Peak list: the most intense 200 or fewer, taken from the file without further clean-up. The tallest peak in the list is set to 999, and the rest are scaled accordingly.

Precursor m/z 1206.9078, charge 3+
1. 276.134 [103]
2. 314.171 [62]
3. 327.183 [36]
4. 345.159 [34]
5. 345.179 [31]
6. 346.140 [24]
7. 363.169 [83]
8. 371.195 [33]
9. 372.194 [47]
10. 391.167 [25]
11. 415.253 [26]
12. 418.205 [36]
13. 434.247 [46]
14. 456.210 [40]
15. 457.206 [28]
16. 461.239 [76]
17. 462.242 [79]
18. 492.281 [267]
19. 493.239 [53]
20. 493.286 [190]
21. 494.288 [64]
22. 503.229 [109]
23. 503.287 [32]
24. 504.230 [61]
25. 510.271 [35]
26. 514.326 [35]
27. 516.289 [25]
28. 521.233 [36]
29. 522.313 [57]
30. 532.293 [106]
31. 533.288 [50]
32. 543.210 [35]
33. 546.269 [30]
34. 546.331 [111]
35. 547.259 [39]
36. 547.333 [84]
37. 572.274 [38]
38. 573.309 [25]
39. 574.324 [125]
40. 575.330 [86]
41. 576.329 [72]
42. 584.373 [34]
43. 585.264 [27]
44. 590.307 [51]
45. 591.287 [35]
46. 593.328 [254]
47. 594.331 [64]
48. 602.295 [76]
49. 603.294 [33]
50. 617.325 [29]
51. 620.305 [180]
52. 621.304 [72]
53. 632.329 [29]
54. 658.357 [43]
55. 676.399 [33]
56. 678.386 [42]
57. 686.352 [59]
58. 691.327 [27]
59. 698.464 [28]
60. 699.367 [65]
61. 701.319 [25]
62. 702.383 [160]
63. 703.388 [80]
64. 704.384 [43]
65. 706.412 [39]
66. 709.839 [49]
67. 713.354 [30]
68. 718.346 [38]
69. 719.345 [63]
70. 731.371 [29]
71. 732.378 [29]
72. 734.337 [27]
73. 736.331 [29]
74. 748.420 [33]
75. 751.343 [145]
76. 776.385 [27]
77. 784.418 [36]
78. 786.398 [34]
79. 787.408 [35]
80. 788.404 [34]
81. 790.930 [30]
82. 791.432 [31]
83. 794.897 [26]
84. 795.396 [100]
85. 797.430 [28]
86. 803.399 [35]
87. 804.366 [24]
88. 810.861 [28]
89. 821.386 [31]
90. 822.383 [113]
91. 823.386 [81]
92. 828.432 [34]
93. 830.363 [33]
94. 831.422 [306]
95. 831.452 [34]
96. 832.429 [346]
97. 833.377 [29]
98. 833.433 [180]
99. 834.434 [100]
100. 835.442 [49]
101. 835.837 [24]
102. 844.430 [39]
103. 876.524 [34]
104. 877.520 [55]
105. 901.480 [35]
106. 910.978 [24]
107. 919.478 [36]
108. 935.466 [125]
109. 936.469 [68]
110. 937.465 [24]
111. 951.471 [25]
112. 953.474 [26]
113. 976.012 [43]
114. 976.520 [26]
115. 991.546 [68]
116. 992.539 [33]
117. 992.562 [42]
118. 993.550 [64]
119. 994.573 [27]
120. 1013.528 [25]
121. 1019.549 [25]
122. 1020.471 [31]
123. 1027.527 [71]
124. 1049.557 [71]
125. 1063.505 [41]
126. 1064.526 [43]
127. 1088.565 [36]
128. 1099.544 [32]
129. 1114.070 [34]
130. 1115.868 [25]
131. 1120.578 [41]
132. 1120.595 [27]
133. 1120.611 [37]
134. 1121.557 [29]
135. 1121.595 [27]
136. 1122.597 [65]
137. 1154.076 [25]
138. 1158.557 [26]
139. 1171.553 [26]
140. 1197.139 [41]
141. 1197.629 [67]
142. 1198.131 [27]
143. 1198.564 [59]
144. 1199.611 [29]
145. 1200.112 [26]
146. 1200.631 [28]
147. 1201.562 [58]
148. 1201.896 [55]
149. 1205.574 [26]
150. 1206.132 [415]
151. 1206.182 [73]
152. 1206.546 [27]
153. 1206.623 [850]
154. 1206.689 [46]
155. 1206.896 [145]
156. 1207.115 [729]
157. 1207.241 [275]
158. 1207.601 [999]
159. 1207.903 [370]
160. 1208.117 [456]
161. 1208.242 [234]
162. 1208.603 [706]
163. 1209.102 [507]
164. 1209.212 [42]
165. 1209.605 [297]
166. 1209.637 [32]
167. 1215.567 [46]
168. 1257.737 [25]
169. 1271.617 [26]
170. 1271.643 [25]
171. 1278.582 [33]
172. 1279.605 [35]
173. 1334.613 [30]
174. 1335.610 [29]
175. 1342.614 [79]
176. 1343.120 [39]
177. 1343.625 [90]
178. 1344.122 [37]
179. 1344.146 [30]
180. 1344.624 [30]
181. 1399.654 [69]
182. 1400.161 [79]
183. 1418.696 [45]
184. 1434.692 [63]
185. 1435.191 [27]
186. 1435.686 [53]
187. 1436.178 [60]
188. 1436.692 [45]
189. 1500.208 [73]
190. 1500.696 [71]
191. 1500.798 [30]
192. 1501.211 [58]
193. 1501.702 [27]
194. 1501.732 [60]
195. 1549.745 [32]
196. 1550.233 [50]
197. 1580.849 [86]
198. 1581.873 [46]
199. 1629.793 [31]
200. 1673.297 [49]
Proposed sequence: FQSSAVMALQESC[+57.0215]ESYLVGLFEDTNLC[+57.0215]AIHAK
Confidence in the match: 90%
Modifications: carbamidomethylation on C13 and carbamidomethylation on C27; Theoretical neutral mass: 3617.6840 Da; Precursor mass error: +4.8 ppm; Matched intensity: 19%; Backbone bonds with an ion: 15 of 31; Source protein: Histone H3 (B2ZF73); Protein positions: 85-116; Neutral mass: 3617.702 Da; Order not fixed by the main ion series: F1-Q2, S4-A5, E11-S12, C13-L17, G19-L20, E22-D23, T24-L26, C27-K32
Identified fragments: 1207.241 [precursor+++ isotope], 620.305 [b6], 751.343 [b7], 1206.896 [precursor+++], 935.466 [b9], 822.383 [b8], 503.229 [b5-H2O], 276.134 [b2], 1343.625 [y23++ 2nd isotope], 363.169 [b3], 823.386 [b8 isotope], 1342.614 [y23++], 602.295 [b6-H2O], 1500.208 [y26++], 621.304 [b6 isotope], 1027.527 [y9], 936.469 [b9 isotope], 699.367 [y6], 1434.692 [y25++], 504.230 [b5-H2O isotope], 1436.178 [y25++ 3rd isotope], 522.313 [y5-NH3], 1435.686 [y25++ 2nd isotope], 493.239 [a5], 1550.233 [y27++ isotope], 709.839 [y12++], 1418.696 [y12], 1063.505 [b10], 1343.120 [y23++ isotope], 844.430 [y15++], 1344.122 [y23++ 3rd isotope], 521.233 [b5], 1279.605 [b12], 345.159 [b3-H2O], 603.294 [b6-H2O isotope], 1278.582 [y22++], 371.195 [int LQE], 1549.745 [y27++], 345.179 [int SSAV], 1435.191 [y25++ isotope], 1271.617 [y11], 794.897 [y14++], 701.319 [y12-NH3++], 804.366 [b8-H2O], 937.465 [b9 2nd isotope], 346.140 [b3-NH3]

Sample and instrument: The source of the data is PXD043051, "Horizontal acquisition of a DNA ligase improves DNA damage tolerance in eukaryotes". Species sampled: Adineta vaga. The sample: material: whole animal soluble protein extract. The digest was prepared with trypsin. Instrument for these spectra: timsTOF Pro.